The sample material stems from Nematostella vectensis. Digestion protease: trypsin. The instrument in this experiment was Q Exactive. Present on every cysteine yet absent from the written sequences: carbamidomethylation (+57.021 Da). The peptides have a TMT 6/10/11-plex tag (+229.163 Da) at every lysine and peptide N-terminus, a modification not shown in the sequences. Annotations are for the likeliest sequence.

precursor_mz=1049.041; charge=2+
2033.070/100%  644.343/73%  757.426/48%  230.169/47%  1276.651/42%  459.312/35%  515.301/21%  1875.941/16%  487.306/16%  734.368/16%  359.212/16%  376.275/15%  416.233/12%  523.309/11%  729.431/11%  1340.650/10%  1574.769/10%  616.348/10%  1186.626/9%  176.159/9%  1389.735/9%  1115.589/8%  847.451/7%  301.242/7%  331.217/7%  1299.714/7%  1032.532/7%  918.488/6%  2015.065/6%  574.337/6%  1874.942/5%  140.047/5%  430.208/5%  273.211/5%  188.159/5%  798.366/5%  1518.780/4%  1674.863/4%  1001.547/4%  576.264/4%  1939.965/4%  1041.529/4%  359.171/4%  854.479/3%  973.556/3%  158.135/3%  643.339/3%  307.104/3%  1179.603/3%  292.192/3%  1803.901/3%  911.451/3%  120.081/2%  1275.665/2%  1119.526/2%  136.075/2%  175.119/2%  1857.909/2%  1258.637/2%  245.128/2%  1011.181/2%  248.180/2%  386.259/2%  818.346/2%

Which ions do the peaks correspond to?
y1 376.275
y2 523.309
y4 798.366
y5 911.451
y9 1340.650
b1 359.212
b2 416.233
b3 515.301
b4 644.343
b5 757.426
b6 854.479
b7 1001.547
b8 1115.589
b9 1186.626
b10 1299.714
b12 1574.769
y2-CH4SO 459.312
y3-CH4SO 574.337
y4-CH4SO 734.368
y5-CH4SO 847.451
y6-CH4SO 918.488
y7-CH4SO 1032.532
y8-CH4SO 1179.603
y9-CH4SO 1276.651
y10-CH4SO 1389.735
y11-CH4SO 1518.780
y13-CH4SO 1674.863
a1 331.217
a3 487.306
a4 616.348
a5 729.431
a7 973.556
int PFN 359.171
int PFNA 430.208
immonium F 120.081
whole tag 230.169

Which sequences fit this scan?
EGVELPFNAICDM[Oxidation]K [firm, 99%]

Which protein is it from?
B30.2/SPRY domain-containing protein (NEMVEDRAFT_v1g130825, A7ST89), residues 344 to 357.

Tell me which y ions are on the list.
y1, y2, y4, y5 and y9.

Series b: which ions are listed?
b1, b2, b3, b4, b5, b6, b7, b8, b9, b10 and b12.

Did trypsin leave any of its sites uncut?
Zero missed sites.